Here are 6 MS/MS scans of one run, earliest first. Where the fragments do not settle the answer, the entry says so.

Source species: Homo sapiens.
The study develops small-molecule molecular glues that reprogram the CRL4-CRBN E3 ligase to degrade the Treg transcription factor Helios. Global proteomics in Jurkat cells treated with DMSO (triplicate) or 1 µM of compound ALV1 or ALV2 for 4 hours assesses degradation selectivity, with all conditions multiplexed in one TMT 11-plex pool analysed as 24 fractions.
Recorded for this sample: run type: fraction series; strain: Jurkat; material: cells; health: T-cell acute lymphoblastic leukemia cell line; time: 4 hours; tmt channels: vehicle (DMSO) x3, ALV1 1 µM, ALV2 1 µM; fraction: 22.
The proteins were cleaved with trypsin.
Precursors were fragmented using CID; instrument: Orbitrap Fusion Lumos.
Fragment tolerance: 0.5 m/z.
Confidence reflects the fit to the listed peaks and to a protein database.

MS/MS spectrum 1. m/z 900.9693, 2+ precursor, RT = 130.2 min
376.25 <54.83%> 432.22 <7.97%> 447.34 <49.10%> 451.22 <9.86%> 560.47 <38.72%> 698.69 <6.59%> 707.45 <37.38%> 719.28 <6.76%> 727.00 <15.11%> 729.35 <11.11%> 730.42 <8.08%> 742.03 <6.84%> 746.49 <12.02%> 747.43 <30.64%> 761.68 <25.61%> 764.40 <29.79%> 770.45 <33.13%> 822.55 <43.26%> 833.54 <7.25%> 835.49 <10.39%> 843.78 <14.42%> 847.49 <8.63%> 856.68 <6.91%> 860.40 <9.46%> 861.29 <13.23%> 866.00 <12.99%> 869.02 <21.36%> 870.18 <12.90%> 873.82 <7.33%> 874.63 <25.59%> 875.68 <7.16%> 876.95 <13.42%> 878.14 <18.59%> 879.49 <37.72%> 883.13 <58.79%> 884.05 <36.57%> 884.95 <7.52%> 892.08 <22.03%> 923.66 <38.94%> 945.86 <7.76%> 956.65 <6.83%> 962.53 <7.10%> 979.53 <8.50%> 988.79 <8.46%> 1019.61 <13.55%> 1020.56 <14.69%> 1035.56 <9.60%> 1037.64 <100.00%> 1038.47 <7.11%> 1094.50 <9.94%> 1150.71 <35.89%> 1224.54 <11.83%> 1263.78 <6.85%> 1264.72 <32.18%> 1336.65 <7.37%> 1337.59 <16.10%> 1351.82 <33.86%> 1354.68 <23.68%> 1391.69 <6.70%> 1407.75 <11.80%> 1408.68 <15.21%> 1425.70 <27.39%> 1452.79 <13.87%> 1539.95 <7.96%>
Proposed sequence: NFSTSNLNTDFLAK(+229.16)
Match probability: 99%
Calculated monoisotopic mass: 1799.9257 Da
Protein: Mdm2-binding protein (MTBP, Q96DY7)
Residues: 268-281
Species: Homo sapiens
Assignments:
376.25 <54.83%>[y1] 432.22 <7.97%>[b4-18] 447.34 <49.10%>[y2] 451.22 <9.86%>[unassigned] 560.47 <38.72%>[y3] 698.69 <6.59%>[unassigned] 707.45 <37.38%>[y4] 719.28 <6.76%>[unassigned] 727.00 <15.11%>[y11^2+] 729.35 <11.11%>[unassigned] 730.42 <8.08%>[unassigned] 742.03 <6.84%>[unassigned] 746.49 <12.02%>[unassigned] 747.43 <30.64%>[unassigned] 761.68 <25.61%>[y12-18^2+] 764.40 <29.79%>[b7] 770.45 <33.13%>[y12^2+] 822.55 <43.26%>[y5] 833.54 <7.25%>[unassigned] 835.49 <10.39%>[unassigned] 843.78 <14.42%>[unassigned] 847.49 <8.63%>[unassigned] 856.68 <6.91%>[unassigned] 860.40 <9.46%>[b8-18] 861.29 <13.23%>[unassigned] 866.00 <12.99%>[unassigned] 869.02 <21.36%>[unassigned] 870.18 <12.90%>[unassigned] 873.82 <7.33%>[unassigned] 874.63 <25.59%>[unassigned] 875.68 <7.16%>[unassigned] 876.95 <13.42%>[unassigned] 878.14 <18.59%>[unassigned] 879.49 <37.72%>[unassigned] 883.13 <58.79%>[unassigned] 884.05 <36.57%>[unassigned] 884.95 <7.52%>[unassigned] 892.08 <22.03%>[prec-18^2+] 923.66 <38.94%>[y6] 945.86 <7.76%>[unassigned] 956.65 <6.83%>[unassigned] 962.53 <7.10%>[b9-17] 979.53 <8.50%>[b9] 988.79 <8.46%>[unassigned] 1019.61 <13.55%>[y7-18] 1020.56 <14.69%>[y7-17] 1035.56 <9.60%>[unassigned] 1037.64 <100.00%>[y7] 1038.47 <7.11%>[y7 13C] 1094.50 <9.94%>[b10] 1150.71 <35.89%>[y8] 1224.54 <11.83%>[b11-17] 1263.78 <6.85%>[unassigned] 1264.72 <32.18%>[y9] 1336.65 <7.37%>[b12-18] 1337.59 <16.10%>[b12-17] 1351.82 <33.86%>[y10] 1354.68 <23.68%>[b12] 1391.69 <6.70%>[unassigned] 1407.75 <11.80%>[b13-18] 1408.68 <15.21%>[b13-17] 1425.70 <27.39%>[b13] 1452.79 <13.87%>[y11] 1539.95 <7.96%>[y12]

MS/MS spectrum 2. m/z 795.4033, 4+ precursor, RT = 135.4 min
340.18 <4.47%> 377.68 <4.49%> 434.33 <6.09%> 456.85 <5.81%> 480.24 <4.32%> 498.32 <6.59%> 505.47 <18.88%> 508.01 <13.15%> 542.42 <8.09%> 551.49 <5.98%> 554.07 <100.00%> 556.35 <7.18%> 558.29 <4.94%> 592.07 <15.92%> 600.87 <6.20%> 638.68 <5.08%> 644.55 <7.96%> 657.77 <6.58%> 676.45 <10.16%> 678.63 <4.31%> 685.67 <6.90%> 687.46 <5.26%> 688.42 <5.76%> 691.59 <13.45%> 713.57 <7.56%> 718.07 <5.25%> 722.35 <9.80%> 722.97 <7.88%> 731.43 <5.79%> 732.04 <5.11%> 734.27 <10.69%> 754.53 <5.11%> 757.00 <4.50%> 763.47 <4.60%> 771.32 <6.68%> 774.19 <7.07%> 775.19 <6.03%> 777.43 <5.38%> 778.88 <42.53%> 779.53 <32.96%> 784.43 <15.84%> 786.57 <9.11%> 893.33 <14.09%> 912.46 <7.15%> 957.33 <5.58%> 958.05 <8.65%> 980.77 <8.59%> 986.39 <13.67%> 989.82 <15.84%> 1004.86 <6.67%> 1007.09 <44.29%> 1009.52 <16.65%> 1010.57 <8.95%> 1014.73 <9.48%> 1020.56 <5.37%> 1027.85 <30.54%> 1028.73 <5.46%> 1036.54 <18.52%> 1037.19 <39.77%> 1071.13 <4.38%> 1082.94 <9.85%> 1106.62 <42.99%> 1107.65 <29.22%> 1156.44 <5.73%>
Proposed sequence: (+229.16)-MHAGQLM(+15.99)SVSSSLPIEGTPPPQMPHFR via the M+1 peak
Match probability: 98%
Calculated monoisotopic mass: 3176.5772 Da
Protein: 3'-5' exoribonuclease 1 (ERI1, Q8IV48)
Residues: 322-348
Species: Homo sapiens
Assignments:
340.18 <4.47%>[unassigned] 377.68 <4.49%>[unassigned] 434.33 <6.09%>[b6^2+] 456.85 <5.81%>[unassigned] 480.24 <4.32%>[b2-18] 498.32 <6.59%>[b2] 505.47 <18.88%>[y8^2+] 508.01 <13.15%>[b7^2+] 542.42 <8.09%>[unassigned] 551.49 <5.98%>[unassigned] 554.07 <100.00%>[y9^2+] 556.35 <7.18%>[y4] 558.29 <4.94%>[unassigned] 592.07 <15.92%>[unassigned] 600.87 <6.20%>[b9^2+] 638.68 <5.08%>[unassigned] 644.55 <7.96%>[unassigned] 657.77 <6.58%>[unassigned] 676.45 <10.16%>[unassigned] 678.63 <4.31%>[unassigned] 685.67 <6.90%>[unassigned] 687.46 <5.26%>[y5] 688.42 <5.76%>[unassigned] 691.59 <13.45%>[unassigned] 713.57 <7.56%>[unassigned] 718.07 <5.25%>[unassigned] 722.35 <9.80%>[y20^3+ or b12-18^2+] 722.97 <7.88%>[unassigned] 731.43 <5.79%>[b12^2+] 732.04 <5.11%>[unassigned] 734.27 <10.69%>[unassigned] 754.53 <5.11%>[b5] 757.00 <4.50%>[unassigned] 763.47 <4.60%>[unassigned] 771.32 <6.68%>[unassigned] 774.19 <7.07%>[unassigned] 775.19 <6.03%>[unassigned] 777.43 <5.38%>[unassigned] 778.88 <42.53%>[b13-18^2+] 779.53 <32.96%>[unassigned] 784.43 <15.84%>[unassigned] 786.57 <9.11%>[unassigned] 893.33 <14.09%>[b15^2+] 912.46 <7.15%>[y7] 957.33 <5.58%>[unassigned] 958.05 <8.65%>[unassigned] 980.77 <8.59%>[y18-18^2+] 986.39 <13.67%>[b17^2+] 989.82 <15.84%>[y18^2+] 1004.86 <6.67%>[unassigned] 1007.09 <44.29%>[unassigned] 1009.52 <16.65%>[y8] 1010.57 <8.95%>[y8 13C] 1014.73 <9.48%>[b7] 1020.56 <5.37%>[unassigned] 1027.85 <30.54%>[b18-18^2+] 1028.73 <5.46%>[unassigned] 1036.54 <18.52%>[b18^2+] 1037.19 <39.77%>[unassigned] 1071.13 <4.38%>[unassigned] 1082.94 <9.85%>[y20^2+] 1106.62 <42.99%>[y9] 1107.65 <29.22%>[y9 13C] 1156.44 <5.73%>[unassigned]

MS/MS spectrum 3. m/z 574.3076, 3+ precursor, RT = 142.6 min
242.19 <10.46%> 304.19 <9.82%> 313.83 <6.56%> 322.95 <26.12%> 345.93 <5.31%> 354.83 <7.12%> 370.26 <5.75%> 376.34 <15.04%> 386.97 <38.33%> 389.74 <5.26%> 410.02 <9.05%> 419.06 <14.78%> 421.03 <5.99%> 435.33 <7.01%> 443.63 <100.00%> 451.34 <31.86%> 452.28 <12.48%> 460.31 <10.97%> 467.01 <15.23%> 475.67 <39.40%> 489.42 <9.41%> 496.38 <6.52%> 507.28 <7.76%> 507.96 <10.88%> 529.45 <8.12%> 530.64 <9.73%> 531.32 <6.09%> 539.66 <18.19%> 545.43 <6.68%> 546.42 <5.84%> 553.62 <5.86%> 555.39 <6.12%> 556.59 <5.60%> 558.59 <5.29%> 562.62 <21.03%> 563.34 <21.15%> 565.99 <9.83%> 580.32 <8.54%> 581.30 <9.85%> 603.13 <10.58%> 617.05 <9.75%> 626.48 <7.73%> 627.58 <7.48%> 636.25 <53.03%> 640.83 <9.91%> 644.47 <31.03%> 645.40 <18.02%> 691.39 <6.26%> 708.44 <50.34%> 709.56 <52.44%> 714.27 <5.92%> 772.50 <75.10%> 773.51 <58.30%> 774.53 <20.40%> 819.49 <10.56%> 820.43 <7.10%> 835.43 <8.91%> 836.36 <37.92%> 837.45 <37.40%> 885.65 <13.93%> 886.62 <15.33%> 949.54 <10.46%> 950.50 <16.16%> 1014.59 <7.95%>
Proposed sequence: (+229.16)-ETLAQLQQEFQ(+0.98)R
Match probability: 98%
Calculated monoisotopic mass: 1719.8995 Da
Protein: Prefoldin subunit 6 (PFDN6, O15212)
Residues: 106-117
Species: Homo sapiens
Assignments:
242.19 <10.46%>[unassigned] 304.19 <9.82%>[y2] 313.83 <6.56%>[unassigned] 322.95 <26.12%>[b4^2+] 345.93 <5.31%>[unassigned] 354.83 <7.12%>[y5^2+] 370.26 <5.75%>[unassigned] 376.34 <15.04%>[unassigned] 386.97 <38.33%>[b5^2+] 389.74 <5.26%>[unassigned] 410.02 <9.05%>[unassigned] 419.06 <14.78%>[y6^2+] 421.03 <5.99%>[unassigned] 435.33 <7.01%>[unassigned] 443.63 <100.00%>[b6^2+] 451.34 <31.86%>[y3] 452.28 <12.48%>[y3 13C] 460.31 <10.97%>[b2] 467.01 <15.23%>[unassigned] 475.67 <39.40%>[y7^2+] 489.42 <9.41%>[unassigned] 496.38 <6.52%>[unassigned] 507.28 <7.76%>[unassigned] 507.96 <10.88%>[unassigned] 529.45 <8.12%>[unassigned] 530.64 <9.73%>[unassigned] 531.32 <6.09%>[unassigned] 539.66 <18.19%>[y8^2+] 545.43 <6.68%>[a3] 546.42 <5.84%>[unassigned] 553.62 <5.86%>[unassigned] 555.39 <6.12%>[b3-18] 556.59 <5.60%>[unassigned] 558.59 <5.29%>[unassigned] 562.62 <21.03%>[b8-18^2+] 563.34 <21.15%>[y4-17] 565.99 <9.83%>[y9-18^2+] 580.32 <8.54%>[y4] 581.30 <9.85%>[unassigned] 603.13 <10.58%>[unassigned] 617.05 <9.75%>[unassigned] 626.48 <7.73%>[b4-18] 627.58 <7.48%>[unassigned] 636.25 <53.03%>[b9^2+] 640.83 <9.91%>[unassigned] 644.47 <31.03%>[b4] 645.40 <18.02%>[unassigned] 691.39 <6.26%>[y5-17] 708.44 <50.34%>[y5] 709.56 <52.44%>[b10^2+] 714.27 <5.92%>[unassigned] 772.50 <75.10%>[b5] 773.51 <58.30%>[unassigned] 774.53 <20.40%>[unassigned] 819.49 <10.56%>[y6-17] 820.43 <7.10%>[y6-17 13C] 835.43 <8.91%>[unassigned] 836.36 <37.92%>[y6] 837.45 <37.40%>[unassigned] 885.65 <13.93%>[b6] 886.62 <15.33%>[unassigned] 949.54 <10.46%>[y7] 950.50 <16.16%>[unassigned] 1014.59 <7.95%>[unassigned]

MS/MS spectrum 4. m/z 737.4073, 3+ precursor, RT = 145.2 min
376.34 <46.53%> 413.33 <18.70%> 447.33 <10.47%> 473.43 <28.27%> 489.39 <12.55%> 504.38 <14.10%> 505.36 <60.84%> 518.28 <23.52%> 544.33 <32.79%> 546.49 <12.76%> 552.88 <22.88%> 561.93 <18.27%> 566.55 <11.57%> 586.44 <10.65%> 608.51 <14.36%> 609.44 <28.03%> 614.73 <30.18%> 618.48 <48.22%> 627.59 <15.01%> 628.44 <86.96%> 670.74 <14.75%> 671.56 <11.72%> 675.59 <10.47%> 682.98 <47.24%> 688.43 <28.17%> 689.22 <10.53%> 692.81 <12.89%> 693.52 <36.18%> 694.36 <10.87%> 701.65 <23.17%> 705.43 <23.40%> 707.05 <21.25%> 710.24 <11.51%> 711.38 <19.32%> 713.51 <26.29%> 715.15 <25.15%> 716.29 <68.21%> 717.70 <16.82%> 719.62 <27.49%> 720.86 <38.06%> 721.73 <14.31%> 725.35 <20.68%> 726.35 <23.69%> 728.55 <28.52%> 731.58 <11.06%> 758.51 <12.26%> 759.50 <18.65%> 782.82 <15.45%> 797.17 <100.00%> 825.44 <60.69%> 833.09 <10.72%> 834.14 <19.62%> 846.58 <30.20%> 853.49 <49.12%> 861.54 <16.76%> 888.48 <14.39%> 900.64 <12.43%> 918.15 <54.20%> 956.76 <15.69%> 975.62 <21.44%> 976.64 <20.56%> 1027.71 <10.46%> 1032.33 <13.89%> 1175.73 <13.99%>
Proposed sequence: (+229.16)-AQDGSHPLSLQ(+0.98)DLIEK(+229.16)
Match probability: 98%
Calculated monoisotopic mass: 2209.1996 Da
Protein: Protein transport protein Sec31A (SEC31A, O94979)
Residues: 708-723
Species: Homo sapiens
Assignments:
376.34 <46.53%>[y1] 413.33 <18.70%>[b6^2+] 447.33 <10.47%>[unassigned] 473.43 <28.27%>[unassigned] 489.39 <12.55%>[unassigned] 504.38 <14.10%>[unassigned] 505.36 <60.84%>[y2] 518.28 <23.52%>[b8^2+] 544.33 <32.79%>[b3] 546.49 <12.76%>[unassigned] 552.88 <22.88%>[b9-18^2+] 561.93 <18.27%>[b9^2+] 566.55 <11.57%>[unassigned] 586.44 <10.65%>[unassigned] 608.51 <14.36%>[unassigned] 609.44 <28.03%>[b10-18^2+] 614.73 <30.18%>[unassigned] 618.48 <48.22%>[y3] 627.59 <15.01%>[unassigned] 628.44 <86.96%>[unassigned] 670.74 <14.75%>[unassigned] 671.56 <11.72%>[unassigned] 675.59 <10.47%>[unassigned] 682.98 <47.24%>[b11^2+] 688.43 <28.17%>[b5] 689.22 <10.53%>[unassigned] 692.81 <12.89%>[unassigned] 693.52 <36.18%>[y10^2+] 694.36 <10.87%>[unassigned] 701.65 <23.17%>[unassigned] 705.43 <23.40%>[unassigned] 707.05 <21.25%>[unassigned] 710.24 <11.51%>[unassigned] 711.38 <19.32%>[unassigned] 713.51 <26.29%>[y4-18] 715.15 <25.15%>[unassigned] 716.29 <68.21%>[unassigned] 717.70 <16.82%>[unassigned] 719.62 <27.49%>[unassigned] 720.86 <38.06%>[unassigned] 721.73 <14.31%>[unassigned] 725.35 <20.68%>[unassigned] 726.35 <23.69%>[unassigned] 728.55 <28.52%>[unassigned] 731.58 <11.06%>[y4] 758.51 <12.26%>[unassigned] 759.50 <18.65%>[unassigned] 782.82 <15.45%>[unassigned] 797.17 <100.00%>[b13^2+] 825.44 <60.69%>[b6] 833.09 <10.72%>[unassigned] 834.14 <19.62%>[y13^2+] 846.58 <30.20%>[y5] 853.49 <49.12%>[b14^2+] 861.54 <16.76%>[unassigned] 888.48 <14.39%>[unassigned] 900.64 <12.43%>[unassigned] 918.15 <54.20%>[b15^2+] 956.76 <15.69%>[unassigned] 975.62 <21.44%>[y6] 976.64 <20.56%>[unassigned] 1027.71 <10.46%>[unassigned] 1032.33 <13.89%>[unassigned] 1175.73 <13.99%>[y8]

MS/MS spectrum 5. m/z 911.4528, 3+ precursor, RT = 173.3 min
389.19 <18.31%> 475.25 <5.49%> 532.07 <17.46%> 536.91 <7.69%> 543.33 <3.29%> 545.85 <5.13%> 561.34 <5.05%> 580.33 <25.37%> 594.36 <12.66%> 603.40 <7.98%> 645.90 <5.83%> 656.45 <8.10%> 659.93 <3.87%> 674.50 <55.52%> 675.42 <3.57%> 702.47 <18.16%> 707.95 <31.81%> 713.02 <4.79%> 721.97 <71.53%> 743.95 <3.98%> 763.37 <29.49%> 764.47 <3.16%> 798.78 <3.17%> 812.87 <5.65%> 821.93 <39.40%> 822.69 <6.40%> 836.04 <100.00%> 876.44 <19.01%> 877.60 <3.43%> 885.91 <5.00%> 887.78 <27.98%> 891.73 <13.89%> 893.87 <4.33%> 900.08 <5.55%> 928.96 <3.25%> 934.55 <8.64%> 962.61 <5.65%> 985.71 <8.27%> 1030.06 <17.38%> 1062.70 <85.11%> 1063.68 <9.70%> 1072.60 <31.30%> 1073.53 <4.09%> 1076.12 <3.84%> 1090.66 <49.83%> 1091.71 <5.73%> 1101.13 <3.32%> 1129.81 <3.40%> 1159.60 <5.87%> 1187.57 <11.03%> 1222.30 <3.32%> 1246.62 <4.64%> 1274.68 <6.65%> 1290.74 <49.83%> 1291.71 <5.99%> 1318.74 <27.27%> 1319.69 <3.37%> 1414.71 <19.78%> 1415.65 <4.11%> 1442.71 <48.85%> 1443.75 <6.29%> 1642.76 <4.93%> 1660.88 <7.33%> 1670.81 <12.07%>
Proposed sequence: no peptide assigned

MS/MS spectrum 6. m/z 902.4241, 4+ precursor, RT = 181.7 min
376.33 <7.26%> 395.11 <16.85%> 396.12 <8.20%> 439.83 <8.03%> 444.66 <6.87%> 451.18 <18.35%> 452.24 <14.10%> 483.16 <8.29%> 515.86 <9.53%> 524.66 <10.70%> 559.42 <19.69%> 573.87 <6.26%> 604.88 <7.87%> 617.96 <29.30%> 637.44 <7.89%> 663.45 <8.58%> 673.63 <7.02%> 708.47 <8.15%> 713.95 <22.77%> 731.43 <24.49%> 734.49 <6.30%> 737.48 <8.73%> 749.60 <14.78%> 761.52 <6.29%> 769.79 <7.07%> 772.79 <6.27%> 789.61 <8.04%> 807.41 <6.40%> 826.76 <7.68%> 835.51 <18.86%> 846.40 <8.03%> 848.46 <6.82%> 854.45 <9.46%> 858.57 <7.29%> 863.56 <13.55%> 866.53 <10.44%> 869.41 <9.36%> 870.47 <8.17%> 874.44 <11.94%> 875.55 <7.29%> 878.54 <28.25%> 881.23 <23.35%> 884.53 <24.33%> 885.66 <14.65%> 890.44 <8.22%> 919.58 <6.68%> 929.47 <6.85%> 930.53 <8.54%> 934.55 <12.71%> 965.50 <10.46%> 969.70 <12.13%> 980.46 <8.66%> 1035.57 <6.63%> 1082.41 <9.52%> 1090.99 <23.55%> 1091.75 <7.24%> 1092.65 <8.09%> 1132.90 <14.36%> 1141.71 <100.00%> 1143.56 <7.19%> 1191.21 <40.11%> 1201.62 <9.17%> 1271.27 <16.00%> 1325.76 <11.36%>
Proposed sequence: (+229.16)-GSDELFSTC(+57.02)VTN(-17.03)GPFIMSSNSASAANGNDSK(+229.16)
Match probability: 55%
Competing matches: (+229.16)-GSDELFSTC(+57.02)VTNGPFIMSSN(-17.03)SASAANGNDSK(+229.16) (15%)
The doubt is over which residue is modified.
Assignments for the first candidate:
376.33 <7.26%>[y1] 395.11 <16.85%>[unassigned] 396.12 <8.20%>[unassigned] 439.83 <8.03%>[unassigned] 444.66 <6.87%>[unassigned] 451.18 <18.35%>[unassigned] 452.24 <14.10%>[unassigned] 483.16 <8.29%>[unassigned] 515.86 <9.53%>[unassigned] 524.66 <10.70%>[unassigned] 559.42 <19.69%>[unassigned] 573.87 <6.26%>[unassigned] 604.88 <7.87%>[unassigned] 617.96 <29.30%>[unassigned] 637.44 <7.89%>[unassigned] 663.45 <8.58%>[unassigned] 673.63 <7.02%>[unassigned] 708.47 <8.15%>[unassigned] 713.95 <22.77%>[unassigned] 731.43 <24.49%>[b5] 734.49 <6.30%>[unassigned] 737.48 <8.73%>[unassigned] 749.60 <14.78%>[y5] 761.52 <6.29%>[unassigned] 769.79 <7.07%>[unassigned] 772.79 <6.27%>[unassigned] 789.61 <8.04%>[unassigned] 807.41 <6.40%>[unassigned] 826.76 <7.68%>[unassigned] 835.51 <18.86%>[y15^2+] 846.40 <8.03%>[unassigned] 848.46 <6.82%>[unassigned] 854.45 <9.46%>[unassigned] 858.57 <7.29%>[unassigned] 863.56 <13.55%>[y6] 866.53 <10.44%>[unassigned] 869.41 <9.36%>[unassigned] 870.47 <8.17%>[unassigned] 874.44 <11.94%>[unassigned] 875.55 <7.29%>[unassigned] 878.54 <28.25%>[b6] 881.23 <23.35%>[unassigned] 884.53 <24.33%>[unassigned] 885.66 <14.65%>[unassigned] 890.44 <8.22%>[unassigned] 919.58 <6.68%>[unassigned] 929.47 <6.85%>[unassigned] 930.53 <8.54%>[unassigned] 934.55 <12.71%>[y7] 965.50 <10.46%>[b7 or y17^2+] 969.70 <12.13%>[b16^2+] 980.46 <8.66%>[unassigned] 1035.57 <6.63%>[unassigned] 1082.41 <9.52%>[unassigned] 1090.99 <23.55%>[y20^2+] 1091.75 <7.24%>[unassigned] 1092.65 <8.09%>[y9] 1132.90 <14.36%>[unassigned] 1141.71 <100.00%>[y21^2+] 1143.56 <7.19%>[unassigned] 1191.21 <40.11%>[y22^2+] 1201.62 <9.17%>[unassigned] 1271.27 <16.00%>[y23^2+] 1325.76 <11.36%>[b10]